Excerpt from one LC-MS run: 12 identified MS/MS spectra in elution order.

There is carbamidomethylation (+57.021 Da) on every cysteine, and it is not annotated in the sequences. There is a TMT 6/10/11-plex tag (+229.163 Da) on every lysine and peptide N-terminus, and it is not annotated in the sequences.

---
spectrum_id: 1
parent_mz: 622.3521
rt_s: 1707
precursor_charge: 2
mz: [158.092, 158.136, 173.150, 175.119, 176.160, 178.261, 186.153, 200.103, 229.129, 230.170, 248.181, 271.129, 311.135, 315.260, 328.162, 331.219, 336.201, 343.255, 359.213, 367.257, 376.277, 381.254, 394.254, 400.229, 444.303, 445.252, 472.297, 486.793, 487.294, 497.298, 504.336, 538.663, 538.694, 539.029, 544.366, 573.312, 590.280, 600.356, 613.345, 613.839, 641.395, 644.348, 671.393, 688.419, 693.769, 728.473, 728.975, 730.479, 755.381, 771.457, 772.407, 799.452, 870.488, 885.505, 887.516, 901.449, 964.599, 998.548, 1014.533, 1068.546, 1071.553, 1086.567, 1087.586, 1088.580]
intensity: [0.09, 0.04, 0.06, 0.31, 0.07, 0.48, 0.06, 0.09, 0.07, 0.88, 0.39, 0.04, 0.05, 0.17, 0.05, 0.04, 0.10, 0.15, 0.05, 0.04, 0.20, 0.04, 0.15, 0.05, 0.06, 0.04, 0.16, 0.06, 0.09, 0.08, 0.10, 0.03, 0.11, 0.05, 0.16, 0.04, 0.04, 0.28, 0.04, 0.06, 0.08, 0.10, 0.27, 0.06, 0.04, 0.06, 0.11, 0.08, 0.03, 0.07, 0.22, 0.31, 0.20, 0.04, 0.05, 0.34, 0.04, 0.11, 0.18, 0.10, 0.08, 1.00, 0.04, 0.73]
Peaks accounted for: {"175.119": "y1 +R", "445.252": "y4 +AQA", "573.312": "y5 +Q", "644.348": "y6 +A", "772.407": "y7 +Q", "901.449": "y8 +E", "343.255": "b1 +L", "472.297": "b2 +E", "600.356": "b3 +Q", "671.393": "b4 +A", "799.452": "b5 +Q", "870.488": "b6 +A", "998.548": "b7 +Q", "158.092": "y1-NH3", "229.129": "y2-NH3", "755.381": "y7-NH3", "315.260": "a1", "444.303": "a2", "771.457": "a5", "613.345": "precursor-H2O++", "613.839": "precursor-NH3++", "328.162": "int. QAQ", "230.170": "tag ion"}
Match: LEQAQAQAR
Confidence: very high
Modified residues: only the fixed ones
Mass error: +1.1 ppm
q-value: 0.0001
Neutral mass: 1242.690 Da

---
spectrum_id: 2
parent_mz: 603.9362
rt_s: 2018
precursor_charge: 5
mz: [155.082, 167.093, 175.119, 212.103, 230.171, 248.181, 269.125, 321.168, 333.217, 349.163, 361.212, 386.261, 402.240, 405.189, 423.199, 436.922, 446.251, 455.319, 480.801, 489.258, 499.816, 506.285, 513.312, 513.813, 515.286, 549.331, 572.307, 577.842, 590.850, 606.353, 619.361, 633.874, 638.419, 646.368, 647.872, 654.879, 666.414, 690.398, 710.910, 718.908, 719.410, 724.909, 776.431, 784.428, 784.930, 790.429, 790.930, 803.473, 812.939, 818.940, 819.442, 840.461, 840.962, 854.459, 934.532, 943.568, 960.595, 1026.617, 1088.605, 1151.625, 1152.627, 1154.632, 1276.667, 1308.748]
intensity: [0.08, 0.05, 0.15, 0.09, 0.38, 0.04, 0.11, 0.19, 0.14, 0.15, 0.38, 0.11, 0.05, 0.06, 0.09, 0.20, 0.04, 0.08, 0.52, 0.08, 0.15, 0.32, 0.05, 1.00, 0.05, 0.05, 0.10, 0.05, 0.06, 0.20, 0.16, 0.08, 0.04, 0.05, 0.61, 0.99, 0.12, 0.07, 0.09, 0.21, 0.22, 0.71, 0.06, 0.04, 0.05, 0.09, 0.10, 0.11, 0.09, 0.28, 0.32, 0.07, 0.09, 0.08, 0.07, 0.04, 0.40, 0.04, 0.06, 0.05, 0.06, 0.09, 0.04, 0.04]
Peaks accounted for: {"175.119": "y1 +R", "506.285": "y4 +PPH", "960.595": "y6 +PK", "480.801": "y6++", "549.331": "y7++ +H", "577.842": "y8++ +G", "606.353": "y9++ +G", "1308.748": "y10 +P", "654.879": "y10++", "436.922": "y10+++", "690.398": "y11++ +A", "718.908": "y12++ +G", "784.428": "y13++ +M", "812.939": "y14++ +G", "361.212": "b1 +M", "515.286": "b3 +PG", "572.307": "b4 +G", "1026.617": "b6 +PK", "513.813": "b6++", "590.850": "b8++ +PG", "619.361": "b9++ +G", "647.872": "b10++ +G", "724.909": "b12++ +PG", "790.429": "b13++ +M", "818.940": "b14++ +G", "854.459": "b15++ +A", "489.258": "y4-NH3", "943.568": "y6-NH3", "646.368": "y10-NH3++", "333.217": "a1", "155.082": "int. PG", "212.103": "int. PGG", "269.125": "int. PGGG", "349.163": "int. PGGH", "423.199": "int. PGGGPG", "455.319": "int. PK", "666.414": "int. PGGPK", "803.473": "int. PGGHPK", "230.171": "tag ion", "719.410": "y12++ 13C", "784.930": "y13++ 13C", "790.930": "b13++ 13C", "819.442": "b14++ 13C"}
Match: MPGGPKPGGGPGMGAPGGHPKPPHR
Confidence: very high
Modified residues: only the fixed ones
Mass error: +1.0 ppm
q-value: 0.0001
Organism: Cricetulus griseus
Neutral mass: 3014.645 Da

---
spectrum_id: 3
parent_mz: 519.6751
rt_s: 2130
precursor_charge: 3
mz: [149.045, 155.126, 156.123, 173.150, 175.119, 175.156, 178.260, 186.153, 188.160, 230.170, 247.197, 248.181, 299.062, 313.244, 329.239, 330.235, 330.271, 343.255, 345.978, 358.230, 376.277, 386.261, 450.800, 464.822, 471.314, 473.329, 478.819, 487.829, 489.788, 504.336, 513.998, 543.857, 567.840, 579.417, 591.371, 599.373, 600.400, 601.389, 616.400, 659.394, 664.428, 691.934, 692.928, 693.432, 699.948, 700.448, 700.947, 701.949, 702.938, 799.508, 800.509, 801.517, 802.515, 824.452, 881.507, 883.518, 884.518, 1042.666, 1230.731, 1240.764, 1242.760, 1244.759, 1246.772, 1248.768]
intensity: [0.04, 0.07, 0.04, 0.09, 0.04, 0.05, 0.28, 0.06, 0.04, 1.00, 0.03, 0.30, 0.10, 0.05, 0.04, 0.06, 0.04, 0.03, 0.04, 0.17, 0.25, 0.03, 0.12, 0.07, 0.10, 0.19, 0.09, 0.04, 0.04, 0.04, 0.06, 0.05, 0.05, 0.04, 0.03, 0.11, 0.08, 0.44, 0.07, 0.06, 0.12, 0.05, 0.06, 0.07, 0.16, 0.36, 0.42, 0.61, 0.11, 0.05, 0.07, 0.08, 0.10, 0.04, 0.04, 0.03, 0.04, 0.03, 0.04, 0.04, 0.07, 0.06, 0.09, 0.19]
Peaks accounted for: {"376.277": "y1 +K", "504.336": "y2 +Q", "601.389": "y3 +P", "543.857": "y5++ +QK", "600.400": "y6++ +L", "358.230": "b1 +Q", "471.314": "b2 +L", "599.373": "b3 +Q", "478.819": "b4++ +K", "591.371": "b6++ +PQ", "330.235": "a1", "513.998": "precursor-NH3+++", "230.170": "tag ion"}
Match: QLQKPQK
Confidence: very high
Modified residues: only the fixed ones
Mass error: +1.0 ppm
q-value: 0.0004
Neutral mass: 1556.003 Da

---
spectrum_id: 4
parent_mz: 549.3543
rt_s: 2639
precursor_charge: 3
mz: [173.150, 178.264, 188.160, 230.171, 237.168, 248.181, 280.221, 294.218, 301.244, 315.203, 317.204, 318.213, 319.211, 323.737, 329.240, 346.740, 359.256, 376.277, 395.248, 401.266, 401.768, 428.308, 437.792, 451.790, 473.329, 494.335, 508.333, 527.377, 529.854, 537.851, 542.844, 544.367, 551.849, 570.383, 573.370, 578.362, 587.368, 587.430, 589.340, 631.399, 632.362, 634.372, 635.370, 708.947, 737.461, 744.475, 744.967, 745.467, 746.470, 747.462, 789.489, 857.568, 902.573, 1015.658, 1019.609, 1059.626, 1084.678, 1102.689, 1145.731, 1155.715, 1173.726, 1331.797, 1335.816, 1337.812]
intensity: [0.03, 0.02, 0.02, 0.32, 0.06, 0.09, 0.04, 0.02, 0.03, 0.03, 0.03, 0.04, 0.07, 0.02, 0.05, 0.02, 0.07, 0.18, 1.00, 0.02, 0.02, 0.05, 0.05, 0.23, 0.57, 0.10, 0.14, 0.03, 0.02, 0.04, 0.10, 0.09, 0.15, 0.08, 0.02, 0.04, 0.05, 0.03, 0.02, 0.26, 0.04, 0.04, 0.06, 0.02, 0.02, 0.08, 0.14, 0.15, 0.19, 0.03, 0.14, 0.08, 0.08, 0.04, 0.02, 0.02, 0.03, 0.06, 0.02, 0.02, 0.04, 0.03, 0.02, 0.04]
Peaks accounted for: {"376.277": "y1 +K", "473.329": "y2 +P", "237.168": "y2++", "544.367": "y3 +A", "631.399": "y4 +S", "857.568": "y6 +LI", "1059.626": "y8 +SD", "587.430": "b1 +K", "294.218": "b1++", "789.489": "b3 +SD", "395.248": "b3++", "902.573": "b4 +L", "451.790": "b4++", "1015.658": "b5 +I", "508.333": "b5++", "1102.689": "b6 +S", "551.849": "b6++", "1173.726": "b7 +A", "587.368": "b7++", "1084.678": "b6-H2O", "542.844": "b6-H2O++", "1155.715": "b7-H2O", "578.362": "b7-H2O++", "1145.731": "a7", "230.171": "tag ion"}
Match: KSDLISAPK
Confidence: very high
Modified residues: only the fixed ones
Mass error: +1.7 ppm
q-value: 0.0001
Neutral mass: 1645.041 Da

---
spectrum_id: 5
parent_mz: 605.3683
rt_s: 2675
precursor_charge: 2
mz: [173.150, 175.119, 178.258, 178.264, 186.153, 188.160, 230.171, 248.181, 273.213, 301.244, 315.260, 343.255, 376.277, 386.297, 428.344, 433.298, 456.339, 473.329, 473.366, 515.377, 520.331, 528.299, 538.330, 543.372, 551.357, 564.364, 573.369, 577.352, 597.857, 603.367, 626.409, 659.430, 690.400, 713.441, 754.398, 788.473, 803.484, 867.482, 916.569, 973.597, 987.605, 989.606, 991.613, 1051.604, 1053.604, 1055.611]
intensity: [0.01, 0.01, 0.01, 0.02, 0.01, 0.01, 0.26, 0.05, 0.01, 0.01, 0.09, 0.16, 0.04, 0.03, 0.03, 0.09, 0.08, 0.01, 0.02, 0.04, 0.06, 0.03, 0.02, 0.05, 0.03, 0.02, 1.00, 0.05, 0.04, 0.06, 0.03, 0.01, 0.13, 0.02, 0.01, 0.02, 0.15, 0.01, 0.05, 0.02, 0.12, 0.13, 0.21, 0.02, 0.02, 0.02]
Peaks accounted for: {"376.277": "y1 +K", "433.298": "y2 +G", "520.331": "y3 +S", "754.398": "y5 +SM(ox)", "867.482": "y6 +L", "343.255": "b1 +L", "456.339": "b2 +L", "543.372": "b3 +S", "603.367": "y4-CH4SO", "690.400": "y5-CH4SO", "803.484": "y6-CH4SO", "626.409": "b4-CH4SO", "713.441": "b5-CH4SO", "315.260": "a1", "428.344": "a2", "515.377": "a3", "573.369": "precursor-CH4SO++", "230.171": "tag ion"}
Match: LLSM(ox)SGK
Confidence: very high
Modified residues: oxidation on M4
Mass error: +1.3 ppm
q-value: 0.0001
Neutral mass: 1208.722 Da

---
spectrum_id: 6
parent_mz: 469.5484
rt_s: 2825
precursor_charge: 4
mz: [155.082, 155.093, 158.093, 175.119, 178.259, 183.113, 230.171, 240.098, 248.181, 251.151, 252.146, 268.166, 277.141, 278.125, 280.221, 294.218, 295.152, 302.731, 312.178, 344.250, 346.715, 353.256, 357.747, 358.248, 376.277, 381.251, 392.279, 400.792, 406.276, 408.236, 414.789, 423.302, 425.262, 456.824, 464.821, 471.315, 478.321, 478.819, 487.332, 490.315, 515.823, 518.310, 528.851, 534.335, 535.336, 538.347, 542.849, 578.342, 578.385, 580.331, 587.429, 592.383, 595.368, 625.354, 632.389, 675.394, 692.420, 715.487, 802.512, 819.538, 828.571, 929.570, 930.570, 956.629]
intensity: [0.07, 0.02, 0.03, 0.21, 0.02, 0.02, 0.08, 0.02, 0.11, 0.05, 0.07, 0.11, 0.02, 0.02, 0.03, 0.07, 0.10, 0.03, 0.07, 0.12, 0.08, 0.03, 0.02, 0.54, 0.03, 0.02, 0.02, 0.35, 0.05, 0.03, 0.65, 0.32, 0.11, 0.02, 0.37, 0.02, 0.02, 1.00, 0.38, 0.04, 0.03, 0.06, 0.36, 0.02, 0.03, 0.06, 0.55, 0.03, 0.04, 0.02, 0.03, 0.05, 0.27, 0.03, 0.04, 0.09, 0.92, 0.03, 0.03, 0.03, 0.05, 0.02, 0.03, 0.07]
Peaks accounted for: {"175.119": "y1 +R", "312.178": "y2 +H", "425.262": "y3 +L", "538.347": "y4 +L", "595.368": "y5 +G", "692.420": "y6 +P", "346.715": "y6++", "587.429": "b1 +K", "294.218": "b1++", "715.487": "b2 +Q", "358.248": "b2++", "828.571": "b3 +L", "414.789": "b3++", "956.629": "b4 +Q", "478.819": "b4++", "542.849": "b5++ +Q", "592.383": "b6++ +V", "158.093": "y1-NH3", "295.152": "y2-NH3", "408.236": "y3-NH3", "578.342": "y5-NH3", "675.394": "y6-NH3", "406.276": "b3-NH3++", "534.335": "b5-NH3++", "155.082": "int. PG", "251.151": "int. LH", "268.166": "int. PGL", "381.251": "int. PGLL", "518.310": "int. PGLLH", "230.171": "tag ion"}
Match: KQLQQVPGLLHR
Confidence: very high
Modified residues: only the fixed ones
Mass error: +1.3 ppm
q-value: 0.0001
Organism: Cricetulus griseus
Neutral mass: 1874.164 Da

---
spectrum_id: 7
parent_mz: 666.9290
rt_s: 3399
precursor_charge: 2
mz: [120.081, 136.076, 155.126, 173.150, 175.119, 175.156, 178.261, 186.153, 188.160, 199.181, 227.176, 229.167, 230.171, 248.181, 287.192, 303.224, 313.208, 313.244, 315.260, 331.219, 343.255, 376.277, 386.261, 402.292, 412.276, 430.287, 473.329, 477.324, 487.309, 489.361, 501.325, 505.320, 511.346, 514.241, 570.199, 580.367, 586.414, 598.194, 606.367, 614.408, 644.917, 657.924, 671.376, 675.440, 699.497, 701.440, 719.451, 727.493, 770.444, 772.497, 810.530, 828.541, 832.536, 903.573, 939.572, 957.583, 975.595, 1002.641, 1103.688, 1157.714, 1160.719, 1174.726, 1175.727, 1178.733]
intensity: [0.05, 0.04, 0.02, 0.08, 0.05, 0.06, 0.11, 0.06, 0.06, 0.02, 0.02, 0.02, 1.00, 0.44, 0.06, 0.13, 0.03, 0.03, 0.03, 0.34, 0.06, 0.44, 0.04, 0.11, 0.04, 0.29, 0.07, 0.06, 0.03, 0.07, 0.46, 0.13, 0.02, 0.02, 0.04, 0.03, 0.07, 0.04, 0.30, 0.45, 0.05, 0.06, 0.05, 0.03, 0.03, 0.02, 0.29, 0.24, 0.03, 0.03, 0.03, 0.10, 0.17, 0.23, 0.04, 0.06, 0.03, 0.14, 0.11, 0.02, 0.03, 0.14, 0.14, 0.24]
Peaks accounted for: {"376.277": "y1 +K", "505.320": "y2 +E", "606.367": "y3 +T", "719.451": "y4 +L", "832.536": "y5 +L", "903.573": "y6 +A", "1002.641": "y7 +V", "331.219": "b1 +T", "430.287": "b2 +V", "501.325": "b3 +A", "614.408": "b4 +L", "727.493": "b5 +L", "828.541": "b6 +T", "957.583": "b7 +E", "487.309": "y2-H2O", "701.440": "y4-H2O", "412.276": "b2-H2O", "810.530": "b6-H2O", "939.572": "b7-H2O", "303.224": "a1", "402.292": "a2", "473.329": "a3", "586.414": "a4", "699.497": "a5", "657.924": "precursor-H2O++", "199.181": "int. LL-CO", "227.176": "int. LL", "230.171": "tag ion"}
Match: TVALLTEK
Confidence: very high
Modified residues: only the fixed ones
Mass error: +0.3 ppm
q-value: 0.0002
Neutral mass: 1331.843 Da

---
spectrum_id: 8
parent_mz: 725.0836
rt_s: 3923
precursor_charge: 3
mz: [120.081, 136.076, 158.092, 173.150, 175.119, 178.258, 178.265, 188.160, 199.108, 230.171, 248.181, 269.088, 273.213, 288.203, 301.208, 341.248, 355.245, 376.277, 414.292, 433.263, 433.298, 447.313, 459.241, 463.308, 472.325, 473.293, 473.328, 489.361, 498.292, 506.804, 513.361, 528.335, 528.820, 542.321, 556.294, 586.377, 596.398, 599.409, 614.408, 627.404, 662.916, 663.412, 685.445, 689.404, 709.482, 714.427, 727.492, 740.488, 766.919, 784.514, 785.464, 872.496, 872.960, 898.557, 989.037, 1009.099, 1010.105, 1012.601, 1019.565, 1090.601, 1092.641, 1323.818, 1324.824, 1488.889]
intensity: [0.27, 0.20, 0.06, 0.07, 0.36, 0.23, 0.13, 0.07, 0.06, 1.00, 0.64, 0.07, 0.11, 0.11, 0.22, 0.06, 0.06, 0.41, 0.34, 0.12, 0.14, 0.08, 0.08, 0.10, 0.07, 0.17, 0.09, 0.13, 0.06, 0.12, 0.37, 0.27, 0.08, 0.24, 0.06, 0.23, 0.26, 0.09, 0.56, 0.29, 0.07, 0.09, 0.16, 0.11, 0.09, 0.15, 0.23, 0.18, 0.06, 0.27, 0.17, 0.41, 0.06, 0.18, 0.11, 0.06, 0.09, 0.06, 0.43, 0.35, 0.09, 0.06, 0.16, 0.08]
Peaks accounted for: {"175.119": "y1 +R", "288.203": "y2 +I", "472.325": "y4 +AI", "714.427": "y6 +NQ", "785.464": "y7 +A", "872.496": "y8 +S", "1019.565": "y9 +F", "1090.601": "y10 +A", "301.208": "b1 +A", "414.292": "b2 +L", "513.361": "b3 +V", "614.408": "b4 +T", "727.492": "b5 +L", "784.514": "b6 +G", "898.557": "b7 +N", "1012.601": "b8 +N", "158.092": "y1-NH3", "596.398": "b4-H2O", "709.482": "b5-H2O", "273.213": "a1", "120.081": "Imm-F", "230.171": "tag ion"}
Match: ALVTLGNNAAFSANQAIIR
Confidence: very high
Modified residues: only the fixed ones
Mass error: +3.3 ppm
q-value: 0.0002
Neutral mass: 2172.229 Da

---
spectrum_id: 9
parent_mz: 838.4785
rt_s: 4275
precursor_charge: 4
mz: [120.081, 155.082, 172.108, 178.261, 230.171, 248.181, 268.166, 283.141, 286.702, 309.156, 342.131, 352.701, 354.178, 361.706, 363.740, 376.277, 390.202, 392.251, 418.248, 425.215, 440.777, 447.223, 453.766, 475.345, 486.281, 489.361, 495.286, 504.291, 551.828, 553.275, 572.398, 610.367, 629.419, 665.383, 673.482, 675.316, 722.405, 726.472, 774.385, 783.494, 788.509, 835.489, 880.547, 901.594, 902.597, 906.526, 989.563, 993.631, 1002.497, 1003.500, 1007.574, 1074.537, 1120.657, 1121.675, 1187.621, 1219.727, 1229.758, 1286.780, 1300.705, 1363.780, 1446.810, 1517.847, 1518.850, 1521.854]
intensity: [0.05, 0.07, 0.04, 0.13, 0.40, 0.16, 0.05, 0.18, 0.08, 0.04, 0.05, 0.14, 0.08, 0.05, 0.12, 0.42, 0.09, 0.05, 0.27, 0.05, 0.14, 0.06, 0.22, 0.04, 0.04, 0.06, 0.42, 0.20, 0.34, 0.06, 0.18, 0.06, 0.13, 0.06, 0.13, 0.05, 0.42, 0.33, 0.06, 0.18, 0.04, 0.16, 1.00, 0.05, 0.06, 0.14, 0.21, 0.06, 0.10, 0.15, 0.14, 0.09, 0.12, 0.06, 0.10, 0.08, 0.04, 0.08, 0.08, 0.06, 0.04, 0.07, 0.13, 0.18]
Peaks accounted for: {"376.277": "y1 +K", "475.345": "y2 +V", "572.398": "y3 +P", "286.702": "y3++", "629.419": "y4 +G", "726.472": "y5 +P", "363.740": "y5++", "783.494": "y6 +G", "392.251": "y6++", "880.547": "y7 +P", "440.777": "y7++", "993.631": "y8 +L", "665.383": "b5", "722.405": "b6 +G", "835.489": "b7 +I", "906.526": "b8 +A", "1007.574": "b9 +T", "1120.657": "b10 +L", "1219.727": "b11 +V", "1363.780": "b13 +SG", "989.563": "b9-H2O", "155.082": "int. PG", "268.166": "int. LPG", "283.141": "int. PGQ", "309.156": "int. PGPG", "354.178": "int. PGQA", "425.215": "int. PGQAA", "230.171": "tag ion"}
Match: GPPPSGIATLVSGIAGGGSPGQAAGALPGPGPVK
Confidence: very high
Modified residues: only the fixed ones
Mass error: +2.5 ppm
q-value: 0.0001
Neutral mass: 3349.885 Da

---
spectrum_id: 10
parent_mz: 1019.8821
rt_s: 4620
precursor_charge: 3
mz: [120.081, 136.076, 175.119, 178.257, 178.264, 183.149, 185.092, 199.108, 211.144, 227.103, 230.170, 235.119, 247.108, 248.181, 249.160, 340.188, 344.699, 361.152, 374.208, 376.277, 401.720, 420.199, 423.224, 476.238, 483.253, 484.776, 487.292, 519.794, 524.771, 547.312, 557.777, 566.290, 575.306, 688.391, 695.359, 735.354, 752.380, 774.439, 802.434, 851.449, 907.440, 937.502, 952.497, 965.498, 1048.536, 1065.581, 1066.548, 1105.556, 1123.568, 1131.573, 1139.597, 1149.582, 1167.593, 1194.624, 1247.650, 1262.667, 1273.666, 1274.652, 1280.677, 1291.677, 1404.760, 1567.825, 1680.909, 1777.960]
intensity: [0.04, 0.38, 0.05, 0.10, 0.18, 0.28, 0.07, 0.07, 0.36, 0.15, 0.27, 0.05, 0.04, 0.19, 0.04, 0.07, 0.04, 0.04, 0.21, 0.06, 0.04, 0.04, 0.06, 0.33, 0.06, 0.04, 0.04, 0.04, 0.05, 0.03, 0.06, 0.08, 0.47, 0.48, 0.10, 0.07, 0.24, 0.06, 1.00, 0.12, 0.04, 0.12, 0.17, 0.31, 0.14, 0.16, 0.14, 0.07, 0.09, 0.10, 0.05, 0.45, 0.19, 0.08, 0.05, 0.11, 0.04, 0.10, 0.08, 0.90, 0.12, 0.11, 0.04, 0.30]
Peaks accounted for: {"175.119": "y1 +R", "695.359": "y6", "752.380": "y7 +G", "851.449": "y8 +V", "952.497": "y9 +T", "1065.581": "y10 +I", "1194.624": "y11 +E", "1291.677": "y12 +P", "1404.760": "y13 +L", "1567.825": "y14 +Y", "1680.909": "y15 +I", "1777.960": "y16 +P", "476.238": "b2 +MD", "575.306": "b3 +V", "688.391": "b4 +L", "802.434": "b5 +N", "965.498": "b6 +Y", "1066.548": "b7 +T", "1167.593": "b8 +T", "1280.677": "b9 +I", "735.354": "y7-NH3", "1273.666": "y12-H2O", "1274.652": "y12-NH3", "1048.536": "b7-H2O", "1149.582": "b8-H2O", "1262.667": "b9-H2O", "547.312": "a3", "774.439": "a5", "937.502": "a6", "1139.597": "a8", "183.149": "int. IP-CO", "199.108": "int. PE-CO", "211.144": "int. IP", "227.103": "int. PE", "235.119": "int. PH", "340.188": "int. LPE", "374.208": "int. PIY", "420.199": "int. GPHQ", "487.292": "int. IPIY", "136.076": "Imm-Y", "230.170": "tag ion"}
Match: MDVLNYTTIPIYLPEITVGPHQGTR
Confidence: very high
Modified residues: only the fixed ones
Mass error: +1.2 ppm
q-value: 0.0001
Neutral mass: 3056.624 Da

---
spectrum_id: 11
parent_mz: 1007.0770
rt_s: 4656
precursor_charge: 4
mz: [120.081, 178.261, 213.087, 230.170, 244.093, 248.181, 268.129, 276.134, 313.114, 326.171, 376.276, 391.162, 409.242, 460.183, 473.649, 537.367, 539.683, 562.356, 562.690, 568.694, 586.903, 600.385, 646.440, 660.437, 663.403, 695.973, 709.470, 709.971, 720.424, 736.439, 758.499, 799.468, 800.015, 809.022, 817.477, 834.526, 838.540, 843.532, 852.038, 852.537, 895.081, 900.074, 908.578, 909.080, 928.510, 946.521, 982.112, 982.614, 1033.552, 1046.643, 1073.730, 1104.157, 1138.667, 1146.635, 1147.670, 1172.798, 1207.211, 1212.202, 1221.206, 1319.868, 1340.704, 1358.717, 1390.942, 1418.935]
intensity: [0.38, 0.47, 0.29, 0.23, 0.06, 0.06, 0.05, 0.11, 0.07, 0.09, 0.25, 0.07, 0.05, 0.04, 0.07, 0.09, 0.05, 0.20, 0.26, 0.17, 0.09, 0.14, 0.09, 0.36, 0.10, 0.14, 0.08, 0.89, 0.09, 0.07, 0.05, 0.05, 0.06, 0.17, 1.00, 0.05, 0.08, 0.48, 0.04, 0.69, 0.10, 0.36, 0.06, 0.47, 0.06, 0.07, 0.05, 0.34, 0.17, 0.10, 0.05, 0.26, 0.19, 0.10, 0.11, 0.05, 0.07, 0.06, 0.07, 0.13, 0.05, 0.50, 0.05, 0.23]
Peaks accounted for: {"376.276": "y1 +K", "562.356": "y2 +W", "663.403": "y3 +T", "720.424": "y4 +G", "817.477": "y5 +P", "409.242": "y5++", "946.521": "y6 +E", "1033.552": "y7 +S", "1146.635": "y8 +I", "1358.717": "y10 +PD", "1073.730": "b3 +KKE", "537.367": "b3++", "1172.798": "b4 +V", "586.903": "b4++", "1319.868": "b5 +F", "660.437": "b5++", "1418.935": "b6 +V", "709.971": "b6++", "473.649": "b6+++", "758.499": "b7++ +P", "809.022": "b8++ +T", "539.683": "b8+++", "852.537": "b9++ +S", "568.694": "b9+++", "909.080": "b10++ +I", "982.614": "b11++ +F", "1046.643": "b12++ +Q", "1104.157": "b13++ +D", "736.439": "b13+++", "1147.670": "b14++ +S", "1221.206": "b15++ +F", "799.468": "y5-H2O", "928.510": "y6-H2O", "1340.704": "y10-H2O", "800.015": "b8-H2O++", "843.532": "b9-H2O++", "900.074": "b10-H2O++", "1138.667": "b14-H2O++", "1212.202": "b15-H2O++", "1390.942": "a6", "213.087": "int. PD", "244.093": "int. QD", "276.134": "int. FQ", "326.171": "int. IPD", "391.162": "int. FQD", "120.081": "Imm-F", "230.170": "tag ion"}
Match: KKEVFVPTSIFQDSFIIPDISEPGTWK
Confidence: very high
Modified residues: only the fixed ones
Mass error: +1.3 ppm
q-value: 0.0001
Neutral mass: 4024.279 Da

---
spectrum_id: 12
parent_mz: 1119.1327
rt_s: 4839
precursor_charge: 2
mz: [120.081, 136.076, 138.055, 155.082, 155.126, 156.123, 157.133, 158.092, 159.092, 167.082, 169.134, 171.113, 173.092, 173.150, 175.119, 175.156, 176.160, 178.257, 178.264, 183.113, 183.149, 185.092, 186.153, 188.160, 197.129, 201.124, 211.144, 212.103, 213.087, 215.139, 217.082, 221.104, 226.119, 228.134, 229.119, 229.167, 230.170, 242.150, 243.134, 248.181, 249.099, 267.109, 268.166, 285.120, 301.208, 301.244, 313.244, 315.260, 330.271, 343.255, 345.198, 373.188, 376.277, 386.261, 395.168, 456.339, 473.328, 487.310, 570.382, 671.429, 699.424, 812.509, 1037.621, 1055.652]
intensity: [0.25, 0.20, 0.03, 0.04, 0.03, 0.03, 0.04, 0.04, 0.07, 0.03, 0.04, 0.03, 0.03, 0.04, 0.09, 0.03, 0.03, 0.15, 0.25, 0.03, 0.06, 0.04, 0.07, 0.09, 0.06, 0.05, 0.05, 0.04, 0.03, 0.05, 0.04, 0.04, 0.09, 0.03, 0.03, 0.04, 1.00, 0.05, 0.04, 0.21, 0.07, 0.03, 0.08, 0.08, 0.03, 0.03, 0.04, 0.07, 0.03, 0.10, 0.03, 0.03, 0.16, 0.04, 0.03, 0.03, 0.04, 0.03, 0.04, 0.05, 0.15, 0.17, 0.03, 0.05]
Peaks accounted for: {"285.120": "y2 +HE", "343.255": "b1 +I", "456.339": "b2 +I", "570.382": "b3 +N", "699.424": "b4 +E", "812.509": "b5 +L", "1037.621": "b7 +PQ", "267.109": "y2-H2O", "395.168": "y3-H2O", "315.260": "a1", "671.429": "a4", "120.081": "Imm-F", "230.170": "tag ion"}
Match: IINELPQFFPLGLIQHE
Confidence: high
Modified residues: only the fixed ones
Mass error: +2.2 ppm
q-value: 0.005
Organism: Cricetulus griseus
Neutral mass: 2236.251 Da

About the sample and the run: Taxon: Cricetulus griseus. The sample: tmt channels: CHO-K1-IgG cells, CHL-YN-IgG cells, lung tissue (triplicates); fraction: 24. Digested with trypsin. The measurements used Orbitrap Fusion Lumos as the mass spectrometer and HCD for fragmentation.